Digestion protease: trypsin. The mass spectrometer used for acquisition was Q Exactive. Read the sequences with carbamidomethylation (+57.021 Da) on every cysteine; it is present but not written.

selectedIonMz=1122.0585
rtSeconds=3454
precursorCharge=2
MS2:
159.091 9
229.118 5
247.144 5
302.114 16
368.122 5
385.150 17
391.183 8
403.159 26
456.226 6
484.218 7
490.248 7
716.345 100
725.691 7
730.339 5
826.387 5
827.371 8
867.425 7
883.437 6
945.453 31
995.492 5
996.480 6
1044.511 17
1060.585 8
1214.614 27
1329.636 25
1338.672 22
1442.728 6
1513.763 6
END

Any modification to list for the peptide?
No modification to report.

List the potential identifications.
WDTVLDAIDGLVTQPEVDEK - high, 99%

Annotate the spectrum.
y3 391.18, y4 490.25, y6 716.35, y8 945.45, y9 1044.51, y11 1214.61, y12 1329.64, y13 1442.73, y14 1513.76, b2 302.11, b3 403.16, b6 730.34, y7-H2O 826.39, y7-NH3 827.37, b3-H2O 385.15, b4-H2O 484.22, internal LD 229.12, imm. W 159.09

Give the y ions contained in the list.
y3, y4, y6, y8, y9, y11, y12, y13 and y14.